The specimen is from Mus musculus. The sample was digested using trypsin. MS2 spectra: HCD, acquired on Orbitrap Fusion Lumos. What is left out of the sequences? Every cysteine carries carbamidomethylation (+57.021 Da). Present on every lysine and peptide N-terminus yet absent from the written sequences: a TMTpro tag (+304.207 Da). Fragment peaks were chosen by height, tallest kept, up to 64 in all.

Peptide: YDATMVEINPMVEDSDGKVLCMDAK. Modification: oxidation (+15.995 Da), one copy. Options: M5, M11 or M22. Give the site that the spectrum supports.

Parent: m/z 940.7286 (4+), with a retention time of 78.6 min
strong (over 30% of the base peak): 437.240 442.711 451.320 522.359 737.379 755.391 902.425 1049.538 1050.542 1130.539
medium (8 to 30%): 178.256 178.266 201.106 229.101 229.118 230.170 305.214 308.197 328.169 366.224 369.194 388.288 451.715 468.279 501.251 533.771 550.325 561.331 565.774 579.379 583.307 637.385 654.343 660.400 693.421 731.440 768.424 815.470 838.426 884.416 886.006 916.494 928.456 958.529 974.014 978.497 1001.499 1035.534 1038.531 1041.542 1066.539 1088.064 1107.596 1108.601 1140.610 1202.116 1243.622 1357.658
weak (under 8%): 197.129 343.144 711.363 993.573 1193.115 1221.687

The modified site is M5, giving YDATM[+15.9949]VEINPMVEDSDGKVLCMDAK. b5 at 902.425, b7 at 1130.539 and y16²⁺ at 1202.116: consistent with M5, not with M11. Supporting ion data: b5 at 902.425, y5 at 928.456 and b7 at 1130.539. Fit: M5, not M22.

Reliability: secure, 99%
Explained peaks:
mz,ion
451.320,y1
522.359,y2
637.385,y3
768.424,y4
928.456,y5
1041.542,y6
1140.610,y7
815.470,y9²⁺
916.494,y11²⁺
974.014,y12²⁺
1038.531,y13²⁺
1088.064,y14²⁺
1202.116,y16²⁺
468.279,b1
583.307,b2
654.343,b3
755.391,b4
902.425,b5
1001.499,b6
1130.539,b7
1243.622,b8
1357.658,b9
1193.115,y16-H2O²⁺
737.379,b4-H2O
838.426,b5-CH4SO
884.416,b5-H2O
1066.539,b7-CH4SO
201.106,internal-PM-CO
229.101,internal-PM
229.118,internal-VE
328.169,internal-PMV
343.144,internal-NPM
305.214,tag ion